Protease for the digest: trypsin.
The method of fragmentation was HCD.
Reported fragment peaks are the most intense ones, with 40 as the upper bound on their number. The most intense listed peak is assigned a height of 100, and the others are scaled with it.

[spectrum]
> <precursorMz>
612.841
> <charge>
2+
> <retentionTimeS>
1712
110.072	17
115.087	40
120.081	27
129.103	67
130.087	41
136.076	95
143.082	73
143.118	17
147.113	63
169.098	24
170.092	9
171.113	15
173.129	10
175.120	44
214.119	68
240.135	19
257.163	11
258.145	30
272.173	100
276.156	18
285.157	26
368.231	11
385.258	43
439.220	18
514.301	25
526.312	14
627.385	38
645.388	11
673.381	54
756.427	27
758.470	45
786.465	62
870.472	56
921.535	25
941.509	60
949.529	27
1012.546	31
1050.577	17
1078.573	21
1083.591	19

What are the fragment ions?
| m/z | ion |
|---|---|
| 147.113 | y1 |
| 276.156 | y2 |
| 439.220 | y3 |
| 526.312 | b5 |
| 673.381 | b6 |
| 786.465 | b7 |
| 949.529 | b8 |
| 1078.573 | b9 |
| 129.103 | y1-18 |
| 130.087 | y1-17 |
| 258.145 | y2-18 |
| 645.388 | a6 |
| 758.470 | a7 |
| 921.535 | a8 |
| 1050.577 | a9 |
| 120.081 | imm(F) |
| 136.076 | imm(Y) |

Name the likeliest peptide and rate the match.
RQALGFIYEK (99%)